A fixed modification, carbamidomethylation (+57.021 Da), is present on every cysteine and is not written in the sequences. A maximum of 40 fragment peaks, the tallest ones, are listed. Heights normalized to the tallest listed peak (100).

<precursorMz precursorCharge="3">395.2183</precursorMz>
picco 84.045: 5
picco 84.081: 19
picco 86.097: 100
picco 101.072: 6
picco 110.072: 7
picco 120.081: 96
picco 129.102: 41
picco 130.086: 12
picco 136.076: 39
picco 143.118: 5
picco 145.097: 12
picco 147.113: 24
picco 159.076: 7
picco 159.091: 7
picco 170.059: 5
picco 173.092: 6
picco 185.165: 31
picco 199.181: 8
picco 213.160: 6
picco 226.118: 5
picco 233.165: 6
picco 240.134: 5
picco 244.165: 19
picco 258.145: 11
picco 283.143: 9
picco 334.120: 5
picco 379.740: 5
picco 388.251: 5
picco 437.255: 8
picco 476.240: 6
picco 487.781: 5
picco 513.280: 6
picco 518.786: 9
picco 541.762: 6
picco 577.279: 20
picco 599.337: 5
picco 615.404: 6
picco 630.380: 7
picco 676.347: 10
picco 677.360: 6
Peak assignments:
147.11	y1
388.25	y3
630.38	y5
379.74	y6++
437.26	y7++
518.79	y8++
129.10	y1-H2O
130.09	y1-NH3
258.15	y2-NH3
283.14	a2
84.05	immonium E-H2O
84.08	immonium K-NH3
86.10	immonium L/I
101.07	immonium Q
120.08	immonium F
136.08	immonium Y
Sequences that fit:
1. FYDKELLQK (confidence 0.99)
Modified residues: none
Theoretical neutral mass: 1182.6285 Da
Explained intensity: 66%
Bonds covered: 6 of 8

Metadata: Protease: trypsin.